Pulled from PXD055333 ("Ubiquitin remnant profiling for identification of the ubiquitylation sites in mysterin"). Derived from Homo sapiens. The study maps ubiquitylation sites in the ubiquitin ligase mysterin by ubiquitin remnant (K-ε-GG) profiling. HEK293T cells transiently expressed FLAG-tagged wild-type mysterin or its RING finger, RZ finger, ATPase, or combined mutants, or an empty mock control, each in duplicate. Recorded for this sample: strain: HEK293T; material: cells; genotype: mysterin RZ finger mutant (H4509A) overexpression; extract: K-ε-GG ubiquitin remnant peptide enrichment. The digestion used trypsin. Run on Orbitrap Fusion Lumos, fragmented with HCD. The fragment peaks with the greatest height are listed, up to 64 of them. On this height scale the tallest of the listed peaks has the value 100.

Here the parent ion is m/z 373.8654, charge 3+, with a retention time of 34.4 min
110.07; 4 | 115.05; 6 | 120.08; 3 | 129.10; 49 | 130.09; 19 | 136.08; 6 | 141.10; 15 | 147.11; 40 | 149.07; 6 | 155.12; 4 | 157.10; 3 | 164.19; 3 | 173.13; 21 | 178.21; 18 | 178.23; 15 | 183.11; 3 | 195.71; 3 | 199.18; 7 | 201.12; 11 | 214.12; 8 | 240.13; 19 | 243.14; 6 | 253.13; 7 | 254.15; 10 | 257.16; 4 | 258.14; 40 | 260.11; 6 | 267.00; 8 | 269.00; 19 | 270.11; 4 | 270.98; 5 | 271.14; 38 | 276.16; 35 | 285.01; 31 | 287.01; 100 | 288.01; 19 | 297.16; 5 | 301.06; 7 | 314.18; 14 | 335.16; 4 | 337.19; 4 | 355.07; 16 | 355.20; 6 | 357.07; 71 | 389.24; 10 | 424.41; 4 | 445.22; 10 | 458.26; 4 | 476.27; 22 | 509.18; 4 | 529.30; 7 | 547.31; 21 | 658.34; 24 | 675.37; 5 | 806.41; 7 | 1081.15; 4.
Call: AK[GG]MQASIEK
Confidence: 99%
Formula: C46H82N14O16S | Precursor mass error: -0.9 ppm | Cleavages seen: 7 of 8 | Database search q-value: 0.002 | Observed mass: 1118.574 Da
Fragment assignments:
129.10,y1-H2O
130.09,y1-NH3
147.11,y1
258.14,y2-H2O
276.16,y2
297.16,b2-NH3
314.18,b2
389.24,y3
445.22,b3
458.26,y4-H2O
476.27,y4
529.30,y5-H2O
547.31,y5
658.34,y6-NH3
675.37,y6
806.41,y7